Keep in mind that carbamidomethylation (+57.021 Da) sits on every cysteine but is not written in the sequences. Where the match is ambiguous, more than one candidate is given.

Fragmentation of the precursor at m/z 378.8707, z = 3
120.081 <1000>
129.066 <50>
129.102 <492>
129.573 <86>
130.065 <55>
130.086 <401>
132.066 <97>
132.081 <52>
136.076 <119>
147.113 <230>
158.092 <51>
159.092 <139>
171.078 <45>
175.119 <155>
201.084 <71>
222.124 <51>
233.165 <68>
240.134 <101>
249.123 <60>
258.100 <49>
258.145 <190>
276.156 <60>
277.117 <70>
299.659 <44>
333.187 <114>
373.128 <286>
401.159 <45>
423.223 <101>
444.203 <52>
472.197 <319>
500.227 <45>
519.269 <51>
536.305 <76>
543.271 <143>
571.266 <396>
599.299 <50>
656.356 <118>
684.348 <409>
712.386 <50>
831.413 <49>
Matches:
  M(+15.99)RD(-18.01)VVLFEK: 90%
Modifications: oxidation on M1 and dehydration on D3
Calculated mass: 1133.5903 Da
Error: -0.0 ppm
Explained intensity: 47%
Backbone bonds with an ion: 6 of 8
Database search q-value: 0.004
Measured neutral mass: 1133.590 Da
Residues the ladder does not order: M1-D3
Ions assigned: 120.08: F immonium, 129.10: y1-H2O, 130.09: y1-NH3, 147.11: y1, 258.15: y2-H2O, 423.22: y3, 536.31: y4, 201.08: b3 2+, 276.16: y2, 599.30: b5, 712.39: b6, 401.16: b3, 500.23: b4

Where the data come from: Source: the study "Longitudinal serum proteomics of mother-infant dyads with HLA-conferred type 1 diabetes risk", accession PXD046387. Taxonomy: Homo sapiens. Sample details: material: serum; clinical group: HLA-conferred type 1 diabetes risk; time: time of delivery. The proteins were cleaved with trypsin. Instrument = Q Exactive HF; fragmentation = HCD.